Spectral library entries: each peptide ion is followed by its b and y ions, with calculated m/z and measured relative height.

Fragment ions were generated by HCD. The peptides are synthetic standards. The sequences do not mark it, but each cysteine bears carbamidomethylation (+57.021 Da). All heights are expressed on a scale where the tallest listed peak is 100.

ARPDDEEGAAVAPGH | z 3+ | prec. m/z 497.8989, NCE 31
{156.077, 30} [y1] {213.098, 13} [y2] {228.146, 6} [b2] {240.632, 3} [y5++] {276.150, 5} [y6++]
{310.151, 100} [y3] {325.198, 1} [b3] {342.651, 5} [b6++] {381.188, 57} [y4] {407.172, 6} [b7++]
{435.683, 17} [b8++] {440.225, 5} [b4] {471.202, 14} [b9++] {480.257, 18} [y5] {506.720, 4} [b10++]
{551.294, 18} [y6] {555.252, 18} [b5] {556.254, 6} [b11++] {622.331, 2} [y7] {679.352, 5} [y8]
{684.295, 26} [b6] {813.337, 12} [b7] {870.359, 40} [b8] {941.396, 23} [b9] {1012.433, 20} [b10]

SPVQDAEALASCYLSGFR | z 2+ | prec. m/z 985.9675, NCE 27
{175.119, 7} [y1] {185.092, 12} [b2] {284.160, 15} [b3] {379.209, 13} [y3] {412.219, 21} [b4]
{466.241, 28} [y4] {527.246, 19} [b5] {579.325, 11} [y5] {598.283, 18} [b6] {727.326, 22} [b7]
{742.388, 12} [y6] {780.362, 8} [y14++] {798.363, 32} [b8] {844.391, 4} [y15++] {902.419, 20} [y7]
{911.447, 25} [b9] {942.451, 8} [y17++] {982.484, 15} [b10] {989.451, 65} [y8] {1060.488, 100} [y9]
{1173.572, 62} [y10] {1244.609, 61} [y11] {1373.652, 39} [y12] {1392.610, 3} [b13] {1444.689, 32} [y13]
{1559.716, 39} [y14] {1687.774, 23} [y15] {1786.843, 9} [y16]

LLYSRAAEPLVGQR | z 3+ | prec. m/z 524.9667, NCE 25
{227.175, 12} [b2] {335.206, 18} [y6++] {360.199, 9} [y3] {452.748, 2} [b8++] {459.267, 13} [y4]
{501.274, 5} [b9++] {572.352, 4} [y5] {592.331, 7} [y11++] {669.404, 15} [y6] {673.862, 100} [y12++]
{730.404, 15} [y13++] {775.446, 2} [b7] {904.489, 14} [b8] {1114.625, 2} [b10]

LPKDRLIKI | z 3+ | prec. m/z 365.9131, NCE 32
{132.102, 38} [y1] {211.144, 8} [b2] {260.197, 51} [y2] {305.687, 13} [b5++] {362.229, 34} [b6++]
{373.281, 3} [y3] {379.250, 6} [y6++] {418.771, 3} [b7++] {443.298, 46} [y7++] {454.266, 3} [b4]
{482.819, 13} [b8++] {491.824, 63} [y8++] {610.367, 48} [b5] {642.466, 18} [y5] {723.451, 100} [b6]
{757.493, 63} [y6] {836.535, 2} [b7] {885.588, 62} [y7]

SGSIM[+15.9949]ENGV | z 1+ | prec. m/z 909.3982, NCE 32
{145.061, 9} [b2] {175.108, 10} [y2] {232.093, 86} [b3] {289.151, 35} [y3] {345.177, 100} [b4]
{418.193, 17} [y4] {492.212, 81} [b5] {565.229, 79} [y5] {621.255, 70} [b6] {678.313, 9} [y6]
{735.298, 17} [b7] {792.319, 17} [b8]

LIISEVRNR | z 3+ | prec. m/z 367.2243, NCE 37
{175.119, 54} [y1] {223.135, 2} [y3++] {227.175, 15} [b2] {272.669, 76} [y4++] {289.162, 21} [y2]
{337.191, 7} [y5++] {380.707, 50} [y6++] {437.249, 100} [y7++] {445.263, 3} [y3] {493.791, 18} [y8++]
{544.331, 6} [y4] {673.374, 5} [y5] {760.406, 21} [y6] {873.490, 3} [y7]

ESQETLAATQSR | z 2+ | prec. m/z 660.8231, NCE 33
{175.119, 12} [y1] {262.151, 8} [y2] {345.140, 6} [b3] {390.210, 9} [y3] {491.257, 30} [y4]
{562.294, 52} [y5] {633.331, 100} [y6] {746.416, 62} [y7] {847.463, 61} [y8] {976.506, 61} [y9]
{1104.564, 3} [y10]

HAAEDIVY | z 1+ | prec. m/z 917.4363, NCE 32
{209.103, 79} [b2] {280.140, 23} [b3] {281.150, 2} [y2] {409.183, 26} [b4] {524.210, 100} [b5]
{637.294, 69} [b6] {736.362, 29} [b7]

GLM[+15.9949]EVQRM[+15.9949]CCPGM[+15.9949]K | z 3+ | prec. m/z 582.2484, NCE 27
{147.113, 4} [y1] {171.113, 15} [b2] {318.148, 10} [b3] {447.191, 6} [b4] {448.222, 10} [y4]
{536.214, 12} [y8++] {546.259, 3} [b5] {600.243, 26} [y9++] {649.777, 25} [y10++] {714.299, 66} [y11++]
{768.284, 1} [y6] {787.816, 100} [y12++] {915.319, 1} [y7]

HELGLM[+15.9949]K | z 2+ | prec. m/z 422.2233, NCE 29
{147.113, 100} [y1] {267.109, 77} [b2] {294.148, 21} [y2] {380.193, 14} [b3] {437.214, 43} [b4]
{464.254, 18} [y4] {550.298, 73} [b5] {577.338, 31} [y5] {697.334, 15} [b6] {706.380, 23} [y6]

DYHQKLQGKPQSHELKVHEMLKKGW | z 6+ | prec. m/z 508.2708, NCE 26
{205.097, 28} [y1] {279.098, 10} [b2] {316.200, 6} [y5++] {376.539, 7} [y9+++] {381.720, 17} [y6++]
{390.214, 10} [y3] {393.201, 7} [b6++] {416.156, 19} [b3] {446.241, 10} [y7++] {456.932, 100} [y11+++]
{514.771, 22} [y8++] {516.595, 32} [b13+++] {518.309, 19} [y4] {549.788, 8} [b9++] {559.609, 79} [b14+++]
{564.305, 36} [y9++] {574.643, 14} [y14+++] {597.304, 11} [b15+++] {598.315, 11} [b10++] {628.353, 26} [y10++]
{631.393, 12} [y5] {649.680, 15} [y16+++] {672.310, 7} [b5] {684.895, 7} [y11++]